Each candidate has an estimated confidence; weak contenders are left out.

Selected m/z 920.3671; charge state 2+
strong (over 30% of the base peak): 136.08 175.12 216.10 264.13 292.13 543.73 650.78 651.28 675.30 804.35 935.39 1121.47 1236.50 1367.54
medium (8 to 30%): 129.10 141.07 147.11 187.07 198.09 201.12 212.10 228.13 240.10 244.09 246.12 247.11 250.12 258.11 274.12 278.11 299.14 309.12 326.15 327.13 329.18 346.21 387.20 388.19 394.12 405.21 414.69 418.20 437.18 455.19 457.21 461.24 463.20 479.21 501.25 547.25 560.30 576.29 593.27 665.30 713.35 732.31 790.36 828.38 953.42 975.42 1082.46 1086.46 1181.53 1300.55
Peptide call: EGASQMDWMEQEQDR [near certain]
Chemical formula: C73H110N22O30S2
Theoretical neutral mass: 1838.7200 Da
Error: -0.2 ppm
Bonds covered: 11 of 14
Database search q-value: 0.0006
Measured neutral mass: 1838.720 Da
What each peak is:
175.12	y1
187.07	b2
198.09	int GAS-H2O
216.10	int GAS
240.10	b3-H2O
258.11	b3
327.13	b4-H2O
418.20	y3
455.19	b5-H2O
547.25	y4
675.30	y5
804.35	y6
935.39	y7
1121.47	y8
1236.50	y9
1367.54	y10

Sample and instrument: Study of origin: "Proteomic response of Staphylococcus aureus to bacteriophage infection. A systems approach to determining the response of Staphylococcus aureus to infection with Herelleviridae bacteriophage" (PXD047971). Sample: Staphylococcus aureus. The sample: strain: SA191REV (sequence type 239); material: cells; medium: LB. The peptides come from proteins digested with trypsin. Instrument | Q Exactive HF.